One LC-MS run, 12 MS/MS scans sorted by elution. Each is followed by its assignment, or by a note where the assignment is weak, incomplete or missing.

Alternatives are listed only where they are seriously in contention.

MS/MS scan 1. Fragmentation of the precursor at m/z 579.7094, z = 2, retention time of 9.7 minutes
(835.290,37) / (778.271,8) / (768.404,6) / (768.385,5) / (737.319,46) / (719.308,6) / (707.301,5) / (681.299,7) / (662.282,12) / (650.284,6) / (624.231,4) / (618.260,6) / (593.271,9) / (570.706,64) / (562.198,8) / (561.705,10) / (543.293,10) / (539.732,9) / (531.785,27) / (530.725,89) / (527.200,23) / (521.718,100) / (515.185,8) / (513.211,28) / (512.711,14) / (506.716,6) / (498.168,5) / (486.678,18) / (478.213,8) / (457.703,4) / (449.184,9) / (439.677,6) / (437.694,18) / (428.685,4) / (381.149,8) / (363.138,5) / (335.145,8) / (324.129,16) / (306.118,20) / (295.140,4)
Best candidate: EGHGSSS[Phospho]FDR, tentative, 50% / EGHGSS[Phospho]SFDR, speculative, 35% / EGHGS[Phospho]SSFDR, speculative, 10%
The fragments leave the site open.
Source protein: Pre-mRNA-splicing factor 38B (PRPF38B, Q5VTL8)
Taxon: Homo sapiens
Measured neutral mass: 1157.404 Da
Marked peaks (best match):
y6 778.271
y7 835.290
y8^2 486.678
y9^2 515.185
b3 324.129
b4 381.149
y7-H3PO4 737.319
y8-H3PO4^2 437.694
b3-H2O 306.118
b4-H2O 363.138
b7-H3PO4 624.231
p-H3PO4^2 530.725
p-H2O^2 570.706

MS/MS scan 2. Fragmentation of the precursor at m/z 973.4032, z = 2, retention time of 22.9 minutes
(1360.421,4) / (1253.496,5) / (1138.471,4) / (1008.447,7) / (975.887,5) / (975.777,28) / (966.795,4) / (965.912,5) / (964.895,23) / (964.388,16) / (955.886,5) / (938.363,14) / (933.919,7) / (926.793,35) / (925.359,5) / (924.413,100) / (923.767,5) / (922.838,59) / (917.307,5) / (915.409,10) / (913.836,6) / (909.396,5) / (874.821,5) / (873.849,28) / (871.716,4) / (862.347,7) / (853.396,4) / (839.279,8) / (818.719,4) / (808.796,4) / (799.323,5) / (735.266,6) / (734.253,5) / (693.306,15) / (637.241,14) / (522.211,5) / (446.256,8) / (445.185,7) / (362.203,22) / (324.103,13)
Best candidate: RS[Phospho]PTDSDVSLDSEDSGAK, fair, 80% / RSPT[Phospho]DSDVSLDSEDSGAK, speculative, 5%
The fragments leave the site open.
Source protein: Isoform 2 of Synaptopodin (SYNPO, Q8N3V7-2)
Taxon: Homo sapiens
Measured neutral mass: 1944.792 Da
Marked peaks (best match):
y4 362.203
y7 693.306
y10 1008.447
b2 324.103
b4 522.211
b5 637.241
b7 839.279
b8 938.363
b10 1138.471
b11 1253.496
p-H3PO4^2 924.413
p-H2O^2 964.388
p-NH3^2 964.895

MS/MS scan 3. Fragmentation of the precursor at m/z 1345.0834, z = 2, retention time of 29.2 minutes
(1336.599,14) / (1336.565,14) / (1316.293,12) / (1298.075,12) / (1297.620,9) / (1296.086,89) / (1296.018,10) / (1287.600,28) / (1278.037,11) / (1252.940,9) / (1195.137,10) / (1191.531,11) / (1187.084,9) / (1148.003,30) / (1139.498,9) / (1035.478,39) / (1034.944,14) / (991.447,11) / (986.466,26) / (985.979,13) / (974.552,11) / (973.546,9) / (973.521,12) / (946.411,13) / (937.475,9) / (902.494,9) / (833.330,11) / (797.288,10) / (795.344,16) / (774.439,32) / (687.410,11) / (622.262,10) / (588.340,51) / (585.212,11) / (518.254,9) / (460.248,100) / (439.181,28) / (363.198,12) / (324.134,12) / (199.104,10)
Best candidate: GYSSPEPDIQDSSGS[Phospho]EAQSVKPSTR, tentative, 45% / GYSSPEPDIQDS[Phospho]SGSEAQSVKPSTR, speculative, 30% / GYSSPEPDIQDSS[Phospho]GSEAQSVKPSTR, speculative, 20%
The fragments leave the site open.
Source protein: Oxysterol-binding protein-related protein 8 (OSBPL8, Q9BZF1)
Taxon: Homo sapiens
Measured neutral mass: 2688.152 Da
Marked peaks (best match):
y3 363.198
y4 460.248
y5 588.340
y6 687.410
y7 774.439
y8 902.494
y9 973.546
y19^2 1034.944
y21^2 1148.003
y22^2 1191.531
b8 833.330
b9 946.411
y19-H3PO4^2 985.979
y21-NH3^2 1139.498
p-H3PO4^2 1296.086
p-NH3^2 1336.565
int PEPD 439.181
y9 13C 974.552

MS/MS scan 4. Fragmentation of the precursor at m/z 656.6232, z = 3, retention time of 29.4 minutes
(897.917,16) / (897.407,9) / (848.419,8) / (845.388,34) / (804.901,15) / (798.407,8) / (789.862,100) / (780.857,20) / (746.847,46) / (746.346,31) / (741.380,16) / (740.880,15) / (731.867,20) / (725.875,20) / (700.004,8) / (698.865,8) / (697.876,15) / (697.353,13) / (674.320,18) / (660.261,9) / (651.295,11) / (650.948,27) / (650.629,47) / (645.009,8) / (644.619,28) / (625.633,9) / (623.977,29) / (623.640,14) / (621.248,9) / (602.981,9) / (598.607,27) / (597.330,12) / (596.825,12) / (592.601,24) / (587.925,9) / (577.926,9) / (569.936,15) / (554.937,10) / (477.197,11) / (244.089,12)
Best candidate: SSSQSGSGPSS[Phospho]PDSVLRPR, tentative, 55% / SSSQSGSGPSSPDS[Phospho]VLRPR, speculative, 20% / SSSQSGSGPS[Phospho]SPDSVLRPR, speculative, 15%
The fragments leave the site open.
Source protein: Leucine-rich repeat and calponin homology domain-containing protein 4 (LRCH4, O75427)
Taxon: Homo sapiens
Measured neutral mass: 1966.848 Da
Marked peaks (best match):
y12^2 674.320
y14^2 746.346
y15^2 789.862
y17^2 897.407
y17^3 598.607
b7 621.248
y11-H3PO4^2 596.825
y14-H3PO4^2 697.353
y15-H3PO4^2 740.880
y15-H2O^2 780.857
y16-H3PO4^2 804.901
y17-H3PO4^2 848.419
b3-H2O 244.089
p-H2O^3 650.629
p-NH3^3 650.948
y11-H3PO4^2 13C 597.330
y15-H3PO4^2 13C 741.380
y14^2 13C 746.847
y17^2 13C 897.917

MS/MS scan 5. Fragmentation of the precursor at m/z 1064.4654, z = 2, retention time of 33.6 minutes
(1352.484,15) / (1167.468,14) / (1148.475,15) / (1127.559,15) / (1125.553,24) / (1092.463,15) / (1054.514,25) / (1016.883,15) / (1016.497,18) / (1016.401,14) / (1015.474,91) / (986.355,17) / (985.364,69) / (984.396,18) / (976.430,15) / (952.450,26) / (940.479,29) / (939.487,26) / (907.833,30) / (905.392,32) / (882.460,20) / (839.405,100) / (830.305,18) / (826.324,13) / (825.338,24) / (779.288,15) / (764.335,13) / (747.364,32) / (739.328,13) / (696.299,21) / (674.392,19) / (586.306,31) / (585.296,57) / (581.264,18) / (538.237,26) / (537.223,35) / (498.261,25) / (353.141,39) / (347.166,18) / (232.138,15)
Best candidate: GS[Phospho]PEPSPEAAADGPTVSPPER, good, 90%
Bonds covered: 9 of 20
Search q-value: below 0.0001
Source protein: PDZ domain-containing protein MAGIX (MAGIX, Q9H6Y5)
Taxon: Homo sapiens
Measured neutral mass: 2126.916 Da
Marked peaks:
y4 498.261
y5 585.296
y8 882.460
y9 939.487
y10 1054.514
y11 1125.553
y15^2 747.364
y17^2 839.405
y19^2 952.450
b4-H3PO4 353.141
b6-H3PO4 537.223
b10-H3PO4 905.392
b10-H2O 985.364
b11-H3PO4 976.430
b13-H3PO4 1148.475
p-H3PO4^2 1015.474

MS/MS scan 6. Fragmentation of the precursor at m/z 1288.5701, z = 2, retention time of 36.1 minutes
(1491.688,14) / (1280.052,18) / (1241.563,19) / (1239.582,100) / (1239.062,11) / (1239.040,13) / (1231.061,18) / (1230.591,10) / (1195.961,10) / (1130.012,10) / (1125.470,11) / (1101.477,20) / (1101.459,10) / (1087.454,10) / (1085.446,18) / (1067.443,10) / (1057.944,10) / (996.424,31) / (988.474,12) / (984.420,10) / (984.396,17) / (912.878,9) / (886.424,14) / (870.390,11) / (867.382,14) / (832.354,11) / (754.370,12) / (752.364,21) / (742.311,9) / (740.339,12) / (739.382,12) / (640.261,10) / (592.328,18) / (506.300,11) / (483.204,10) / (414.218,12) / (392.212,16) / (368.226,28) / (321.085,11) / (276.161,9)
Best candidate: KGS[Phospho]ISSTQDTPVAVEEDC[Carbamidomethyl]SLASSK, tentative, 40% / KGSISS[Phospho]TQDTPVAVEEDC[Carbamidomethyl]SLASSK, speculative, 25% / KGSIS[Phospho]STQDTPVAVEEDC[Carbamidomethyl]SLASSK, speculative, 20% / KGSISST[Phospho]QDTPVAVEEDC[Carbamidomethyl]SLASSK, speculative, 5%
The fragments leave the site open.
Source protein: Membrane-associated phosphatidylinositol transfer protein 3 (PITPNM3, Q9BZ71)
Taxon: Homo sapiens
Measured neutral mass: 2575.126 Da
Marked peaks (best match):
y4 392.212
y6 592.328
y7 752.364
y8 867.382
y9 996.424
y10 1125.470
y14 1491.688
b6 640.261
b9 984.396
b10 1085.446
b4-H3PO4 368.226
b9-H3PO4 886.424
b10-H2O 1067.443
p-H3PO4^2 1239.582
p-NH3^2 1280.052

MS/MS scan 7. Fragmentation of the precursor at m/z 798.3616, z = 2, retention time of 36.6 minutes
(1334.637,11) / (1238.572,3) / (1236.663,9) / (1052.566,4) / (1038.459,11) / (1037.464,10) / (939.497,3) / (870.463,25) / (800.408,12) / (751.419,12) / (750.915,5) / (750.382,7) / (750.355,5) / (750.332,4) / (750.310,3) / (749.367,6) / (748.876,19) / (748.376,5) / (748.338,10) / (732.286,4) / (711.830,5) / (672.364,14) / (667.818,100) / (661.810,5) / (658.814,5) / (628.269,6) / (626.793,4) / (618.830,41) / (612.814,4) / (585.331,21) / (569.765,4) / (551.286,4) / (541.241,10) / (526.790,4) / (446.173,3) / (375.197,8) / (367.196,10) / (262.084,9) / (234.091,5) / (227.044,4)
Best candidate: TC[Carbamidomethyl]PSLS[Phospho]PTSPLNNK, firm, 99%
Bonds covered: 7 of 13
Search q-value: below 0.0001
Source protein: E3 SUMO-protein ligase PIAS1 (PIAS1, O75925)
Taxon: Homo sapiens
Measured neutral mass: 1594.709 Da
Marked peaks:
y3 375.197
y5 585.331
y6 672.364
y8 870.463
y9 1037.464
y12 1334.637
y12^2 667.818
b2 262.084
b4 446.173
y10-H3PO4 1052.566
y10-H3PO4^2 526.790
y12-H3PO4 1236.663
y12-H3PO4^2 618.830
y12-H2O^2 658.814
b5-H2O 541.241
b6-H3PO4 628.269
a2 234.091
p-H3PO4^2 749.367
y9 13C 1038.459

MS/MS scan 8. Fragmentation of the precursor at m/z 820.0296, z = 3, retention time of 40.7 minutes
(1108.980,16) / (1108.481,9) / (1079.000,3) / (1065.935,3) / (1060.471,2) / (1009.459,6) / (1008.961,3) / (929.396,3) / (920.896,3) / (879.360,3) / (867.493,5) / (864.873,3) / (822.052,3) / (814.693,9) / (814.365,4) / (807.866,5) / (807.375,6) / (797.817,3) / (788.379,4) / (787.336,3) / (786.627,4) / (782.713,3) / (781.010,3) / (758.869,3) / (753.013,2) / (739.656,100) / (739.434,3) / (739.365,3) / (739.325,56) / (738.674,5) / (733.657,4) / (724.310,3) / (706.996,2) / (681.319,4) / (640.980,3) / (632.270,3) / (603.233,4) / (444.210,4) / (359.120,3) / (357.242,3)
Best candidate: EIPFNEDPNPNTHSSGPST[Phospho]PLK, speculative, 20% / EIPFNEDPNPNTHSSGPS[Phospho]TPLK, speculative, 15% / EIPFNEDPNPNTHSS[Phospho]GPSTPLK, speculative, 15% / EIPFNEDPNPNTHS[Phospho]SGPSTPLK, speculative, 5%
The fragments leave the site open.
Measured neutral mass: 2457.067 Da
Marked peaks (best match):
y15^2 807.375
y16^2 864.873
y17^2 929.396
y20^2 1108.481
y20^3 739.325
y17-NH3^2 920.896
p-NH3^3 814.365
y20^3 13C 739.656
p-NH3^3 13C 814.693
y20^2 13C 1108.980

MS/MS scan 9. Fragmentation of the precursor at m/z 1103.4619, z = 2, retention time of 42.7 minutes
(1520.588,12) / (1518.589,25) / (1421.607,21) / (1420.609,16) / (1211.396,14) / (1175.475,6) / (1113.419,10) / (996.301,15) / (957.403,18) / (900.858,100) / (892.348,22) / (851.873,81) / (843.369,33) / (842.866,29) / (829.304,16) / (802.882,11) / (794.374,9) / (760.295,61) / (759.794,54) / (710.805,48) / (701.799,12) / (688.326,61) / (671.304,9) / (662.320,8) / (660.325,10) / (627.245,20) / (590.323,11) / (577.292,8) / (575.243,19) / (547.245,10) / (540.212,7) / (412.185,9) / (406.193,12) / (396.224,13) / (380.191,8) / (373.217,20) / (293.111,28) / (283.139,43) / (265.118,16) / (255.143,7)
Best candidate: EYIPGQPPLSQS[Phospho]SDSS[Phospho]PTR, fair, 75% / EYIPGQPPLS[Phospho]QSSDSS[Phospho]PTR, speculative, 5% / EYIPGQPPLSQSS[Phospho]DSS[Phospho]PTR, speculative, 5%
The fragments leave the site open.
Source protein: Bifunctional glutamate/proline--tRNA ligase (EPRS1, P07814)
Taxon: Homo sapiens
Measured neutral mass: 2204.909 Da
Marked peaks (best match):
y3 373.217
y4 540.212
y5 627.245
y7 829.304
y8 996.301
y10 1211.396
y13 1518.589
y13^2 759.794
y16^2 900.858
y17^2 957.403
b2 293.111
b3 406.193
b6 688.326
y10-H3PO4 1113.419
y13-H3PO4 1420.609
y13-H3PO4^2 710.805
y16-H3PO4^2 851.873
y16-NH3^2 892.348
b6-NH3 671.304
a2 265.118
int PGQ 283.139
int PGQP 380.191
int IPGQ 396.224
int PGQPPL 590.323
y13^2 13C 760.295
y13-H3PO4 13C 1421.607

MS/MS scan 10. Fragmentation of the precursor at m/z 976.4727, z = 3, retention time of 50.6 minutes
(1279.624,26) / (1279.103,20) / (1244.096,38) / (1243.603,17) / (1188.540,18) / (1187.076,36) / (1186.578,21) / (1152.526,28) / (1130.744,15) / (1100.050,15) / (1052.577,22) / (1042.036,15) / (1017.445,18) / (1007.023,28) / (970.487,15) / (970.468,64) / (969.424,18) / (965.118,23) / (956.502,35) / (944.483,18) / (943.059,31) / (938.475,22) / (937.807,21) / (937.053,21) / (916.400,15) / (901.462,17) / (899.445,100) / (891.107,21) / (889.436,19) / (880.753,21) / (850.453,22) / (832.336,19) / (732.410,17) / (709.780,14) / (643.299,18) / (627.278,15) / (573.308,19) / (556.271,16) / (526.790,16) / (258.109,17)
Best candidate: QELANSSDATLPDRPLS[Phospho]PPLTAPPTMK, good, 90%
Bonds covered: 11 of 26
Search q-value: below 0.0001
Source protein: Rap1 GTPase-activating protein 2 (RAP1GAP2, Q684P5)
Taxon: Homo sapiens
Measured neutral mass: 2926.396 Da
Marked peaks:
y5 573.308
y10 1052.577
y10^2 526.790
y16^2 899.445
y19^2 1042.036
y22^2 1186.578
y23^2 1243.603
y24^2 1279.103
b2 258.109
b5 556.271
b6 643.299
b9 916.400
b10 1017.445
y16-H3PO4^2 850.453
b17-H3PO4^2 889.436
p-H2O^3 970.468
y22^2 13C 1187.076
y23^2 13C 1244.096

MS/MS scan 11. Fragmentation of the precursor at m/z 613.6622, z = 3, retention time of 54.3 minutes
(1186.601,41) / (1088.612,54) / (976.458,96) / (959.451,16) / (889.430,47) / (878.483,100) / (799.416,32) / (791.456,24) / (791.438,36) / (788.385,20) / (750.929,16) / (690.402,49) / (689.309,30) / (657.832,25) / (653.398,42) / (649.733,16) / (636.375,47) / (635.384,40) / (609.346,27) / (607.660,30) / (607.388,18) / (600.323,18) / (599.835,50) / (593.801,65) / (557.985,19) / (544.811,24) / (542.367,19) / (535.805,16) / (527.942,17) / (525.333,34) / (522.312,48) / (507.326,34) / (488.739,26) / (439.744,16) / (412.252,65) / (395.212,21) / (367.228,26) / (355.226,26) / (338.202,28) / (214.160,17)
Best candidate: QLLGLQPISTVS[Phospho]PLHR, firm, 99%
Bonds covered: 9 of 15
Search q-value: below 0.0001
Source protein: Protein mono-ADP-ribosyltransferase PARP4 (PARP4, Q9UKK3)
Taxon: Homo sapiens
Measured neutral mass: 1837.965 Da
Marked peaks:
y4 522.312
y5 689.309
y6 788.385
y7 889.430
y8 976.458
y8^2 488.739
y10 1186.601
y10^2 593.801
y11^2 657.832
y14^2 799.416
b4 412.252
b5 525.333
b6 653.398
y6-H3PO4 690.402
y7-H3PO4 791.456
y8-H3PO4 878.483
y8-NH3 959.451
y8-H3PO4^2 439.744
y10-H3PO4 1088.612
y10-H3PO4^2 544.811
b3-NH3 338.202
b5-H2O 507.326
b6-H2O 635.384
b6-NH3 636.375
p-H2O^3 607.660

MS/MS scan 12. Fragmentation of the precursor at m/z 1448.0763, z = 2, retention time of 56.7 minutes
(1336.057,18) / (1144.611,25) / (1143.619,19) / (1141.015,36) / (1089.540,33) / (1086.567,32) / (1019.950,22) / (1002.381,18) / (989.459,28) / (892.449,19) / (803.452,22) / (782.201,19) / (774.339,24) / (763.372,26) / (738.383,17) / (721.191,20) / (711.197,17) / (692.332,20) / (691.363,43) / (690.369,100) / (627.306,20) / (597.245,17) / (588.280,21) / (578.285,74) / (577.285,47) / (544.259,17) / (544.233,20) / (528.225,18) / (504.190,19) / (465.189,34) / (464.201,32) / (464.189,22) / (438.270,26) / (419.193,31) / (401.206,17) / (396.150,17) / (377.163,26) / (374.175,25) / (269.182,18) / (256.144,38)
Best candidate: M[Oxidation]LGTPEEAES[Phospho]S[Phospho]EDEAGPWILLSDDK, fair, 80% / M[Oxidation]LGT[Phospho]PEEAESS[Phospho]EDEAGPWILLSDDK, speculative, 5% / M[Oxidation]LGT[Phospho]PEEAES[Phospho]SEDEAGPWILLSDDK, speculative, 5%
The fragments leave the site open.
Source protein: Rab-interacting lysosomal protein (RILP, Q96NA2)
Taxon: Homo sapiens
Measured neutral mass: 2894.138 Da
Marked peaks (best match):
y3 377.163
y4 464.201
y5 577.285
y6 690.369
y7 803.452
y9 1086.567
y10 1143.619
b4 419.193
b7 774.339

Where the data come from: Species of origin: Homo sapiens. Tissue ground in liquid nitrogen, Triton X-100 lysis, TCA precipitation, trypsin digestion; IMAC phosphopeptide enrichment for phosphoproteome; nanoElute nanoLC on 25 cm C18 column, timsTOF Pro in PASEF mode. The protease here was trypsin.